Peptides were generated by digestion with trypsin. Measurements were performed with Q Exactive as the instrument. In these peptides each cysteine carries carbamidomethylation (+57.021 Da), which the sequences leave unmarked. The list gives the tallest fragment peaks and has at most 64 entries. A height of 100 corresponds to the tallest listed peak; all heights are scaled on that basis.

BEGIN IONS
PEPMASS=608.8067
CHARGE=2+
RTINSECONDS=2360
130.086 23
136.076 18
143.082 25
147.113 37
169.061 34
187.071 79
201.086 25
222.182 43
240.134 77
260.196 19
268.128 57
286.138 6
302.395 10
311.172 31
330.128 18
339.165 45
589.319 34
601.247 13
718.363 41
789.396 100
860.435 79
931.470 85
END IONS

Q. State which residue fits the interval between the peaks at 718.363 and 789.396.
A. A residue mass of 71.037, that of alanine (A), matches the observed gap of 71.033.

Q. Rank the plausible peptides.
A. {"EGVAAAEAEELK": "very strong, 99%"}

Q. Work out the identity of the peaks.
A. 130.09 is y1-NH3 | 143.08 is int(AA) | 147.11 is y1 | 169.06 is b2-H2O | 187.07 is b2 | 201.09 is int(AE) | 260.20 is y2 | 268.13 is b3-H2O | 286.14 is b3 | 330.13 is int(EAE) | 339.17 is b4-H2O | 589.32 is y5 | 718.36 is y6 | 789.40 is y7 | 860.44 is y8 | 931.47 is y9

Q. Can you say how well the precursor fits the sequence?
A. The theoretical m/z is 608.8064, which gives an error of +0.5 ppm.